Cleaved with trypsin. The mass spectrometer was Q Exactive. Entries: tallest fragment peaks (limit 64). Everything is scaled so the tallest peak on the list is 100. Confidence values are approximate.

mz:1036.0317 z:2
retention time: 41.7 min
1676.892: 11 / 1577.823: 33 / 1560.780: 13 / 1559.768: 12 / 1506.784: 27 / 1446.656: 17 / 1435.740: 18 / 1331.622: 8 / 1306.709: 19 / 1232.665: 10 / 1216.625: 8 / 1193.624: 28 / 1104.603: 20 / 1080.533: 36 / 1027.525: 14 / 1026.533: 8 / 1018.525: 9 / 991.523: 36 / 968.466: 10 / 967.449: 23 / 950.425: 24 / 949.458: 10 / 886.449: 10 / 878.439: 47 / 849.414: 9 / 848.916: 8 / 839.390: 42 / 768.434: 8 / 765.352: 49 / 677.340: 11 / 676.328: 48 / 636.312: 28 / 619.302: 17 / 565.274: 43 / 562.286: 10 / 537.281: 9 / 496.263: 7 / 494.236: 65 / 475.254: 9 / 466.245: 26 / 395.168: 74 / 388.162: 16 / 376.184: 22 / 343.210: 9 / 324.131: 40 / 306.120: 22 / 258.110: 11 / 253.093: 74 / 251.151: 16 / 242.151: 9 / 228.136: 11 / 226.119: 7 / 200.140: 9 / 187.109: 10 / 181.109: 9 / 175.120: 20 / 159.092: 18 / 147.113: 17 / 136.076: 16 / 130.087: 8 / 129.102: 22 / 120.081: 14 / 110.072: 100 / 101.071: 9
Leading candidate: HDAAVAAEIIIQYGGSVNDK
Confidence: 99%
Modifications: none
Molecular formula: C90H143N25O31
Calculated mass: 2070.0382 Da
Bonds covered: 17 of 19
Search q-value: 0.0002
Residues the ladder does not order: H1-D2, N18-D19
Annotated peaks: 110.072 [imm(H)], 395.168 [b4], 253.093 [b2], 494.236 [b5], 765.352 [b8], 676.328 [y7], 878.439 [b9], 565.274 [b6], 839.390 [y8], 324.131 [b3], 1080.533 [y10], 991.523 [b10], 1577.823 [y15], 1193.624 [y11], 636.312 [b7], 1506.784 [y14], 466.245 [a5], 950.425 [y9-NH3], 967.449 [y9], 376.184 [y3], 306.120 [b3-H2O], 129.102 [y1-H2O], 1104.603 [b11], 1306.709 [y12], 1435.740 [y13], 619.302 [y6], 147.113 [y1], 136.076 [imm(Y)], 1560.780 [y15-NH3], 258.110 [internal DAA], 1676.892 [y16], 187.109 [internal SV], 562.286 [y5], 1232.665 [b12], 475.254 [y4], 101.071 [imm(Q)], 537.281 [a6], 242.151 [internal IQ], 130.087 [y1-NH3], 496.263 [b10 2+]